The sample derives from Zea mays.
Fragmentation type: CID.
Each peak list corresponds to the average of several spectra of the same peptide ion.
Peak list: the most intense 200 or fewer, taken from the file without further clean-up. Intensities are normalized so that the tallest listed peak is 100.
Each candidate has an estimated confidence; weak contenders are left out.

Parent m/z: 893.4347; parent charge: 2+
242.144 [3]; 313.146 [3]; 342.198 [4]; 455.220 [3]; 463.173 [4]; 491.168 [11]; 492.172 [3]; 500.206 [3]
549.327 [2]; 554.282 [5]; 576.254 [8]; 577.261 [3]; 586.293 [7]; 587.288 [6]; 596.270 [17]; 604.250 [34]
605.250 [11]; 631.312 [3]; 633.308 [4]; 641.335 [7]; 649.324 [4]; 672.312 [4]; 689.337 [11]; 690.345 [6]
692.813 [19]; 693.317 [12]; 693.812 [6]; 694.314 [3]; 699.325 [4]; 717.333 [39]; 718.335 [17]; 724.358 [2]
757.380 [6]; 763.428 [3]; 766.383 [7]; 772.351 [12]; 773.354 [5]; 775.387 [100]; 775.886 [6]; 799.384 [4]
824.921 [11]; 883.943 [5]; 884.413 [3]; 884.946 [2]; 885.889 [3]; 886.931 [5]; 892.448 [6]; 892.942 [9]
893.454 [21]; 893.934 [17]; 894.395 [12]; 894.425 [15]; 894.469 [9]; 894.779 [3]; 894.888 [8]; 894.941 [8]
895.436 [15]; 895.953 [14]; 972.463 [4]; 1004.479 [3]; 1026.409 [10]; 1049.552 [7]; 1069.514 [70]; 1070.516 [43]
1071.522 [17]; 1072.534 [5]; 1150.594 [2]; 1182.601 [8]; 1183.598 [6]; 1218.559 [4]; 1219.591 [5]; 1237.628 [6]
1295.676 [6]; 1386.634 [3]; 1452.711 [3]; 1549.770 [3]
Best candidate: AMC[Carbamidomethyl]GALIPSLPADADAGR
Confidence: probable, 90%
Alternative assignments: none in contention
Mods: carbamidomethylation on C3; Chemical formula: C74H124N22O25S2; Calculated mass: 1784.8549 Da; Explained intensity: 41%; Cleavages seen: 5 of 17; Stretches of unproven order: A1-A5, S9-L10, P11-R18
Peaks accounted for:
y11	1069.514
y11 13C	1070.516
b7	717.333
b6	604.250
y11 13C2	1071.522
b7 13C	718.335
y8	772.351
b5	491.168
a7	689.337
b6 13C	605.250
a6	576.254
a7 13C	690.345
y13	1295.676
y11 13C3	1072.534
y8 13C	773.354
a5	463.173
y10	972.463
b7-H2O	699.325
internal GAL	242.144
a6 13C	577.261
b5 13C	492.172
p-H2O++	884.413